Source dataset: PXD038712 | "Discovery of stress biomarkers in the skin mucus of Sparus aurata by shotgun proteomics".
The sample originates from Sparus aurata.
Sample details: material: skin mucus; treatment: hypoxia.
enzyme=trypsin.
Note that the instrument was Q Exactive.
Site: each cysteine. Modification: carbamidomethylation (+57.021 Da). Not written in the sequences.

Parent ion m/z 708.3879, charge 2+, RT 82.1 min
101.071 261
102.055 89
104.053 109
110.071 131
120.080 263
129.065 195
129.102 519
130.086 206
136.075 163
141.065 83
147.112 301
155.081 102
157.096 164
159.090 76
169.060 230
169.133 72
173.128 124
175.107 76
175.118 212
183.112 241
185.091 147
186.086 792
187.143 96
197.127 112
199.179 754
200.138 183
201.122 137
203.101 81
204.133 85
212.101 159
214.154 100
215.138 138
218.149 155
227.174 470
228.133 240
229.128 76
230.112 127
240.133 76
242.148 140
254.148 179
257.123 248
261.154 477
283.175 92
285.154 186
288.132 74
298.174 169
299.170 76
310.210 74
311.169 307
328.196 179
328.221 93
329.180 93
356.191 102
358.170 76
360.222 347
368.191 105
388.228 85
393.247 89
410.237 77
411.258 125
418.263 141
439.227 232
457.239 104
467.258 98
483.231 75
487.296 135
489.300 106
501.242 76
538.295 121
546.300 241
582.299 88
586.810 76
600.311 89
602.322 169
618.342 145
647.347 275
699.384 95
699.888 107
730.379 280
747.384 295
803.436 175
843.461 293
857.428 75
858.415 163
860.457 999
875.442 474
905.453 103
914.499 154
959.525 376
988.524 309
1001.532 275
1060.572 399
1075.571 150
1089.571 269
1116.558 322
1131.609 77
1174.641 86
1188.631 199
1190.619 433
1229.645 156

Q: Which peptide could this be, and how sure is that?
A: GAVGATVGGVTWVGGK - 99%

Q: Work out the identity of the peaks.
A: a2 101.071, b2 129.065, y1-H2O 129.102, y1-NH3 130.086, y1 147.112, immonium W 159.090, a3 200.138, y2 204.133, internal GAT-H2O 212.101, b3 228.133, internal GAT 230.112, y3 261.154, b4 285.154, a5 328.196, internal VGAT 329.180, b5 356.191, y4 360.222, b6-H2O 439.227, b6 457.239, b7-H2O 538.295, y5 546.300, y6 647.347, y8 803.436, y9 860.457, y10 959.525, y11 1060.572, y12 1131.609, y13 1188.631
Probably mixed in: GQLDSALQDVNVR [z=2] - y1 175.118, b2 186.086, b3 299.170, y3 388.228, y4 487.296, y5 602.322, y6 730.379, y7 843.461, y8 914.499, y9 1001.532, y10 1116.558, y11 1229.645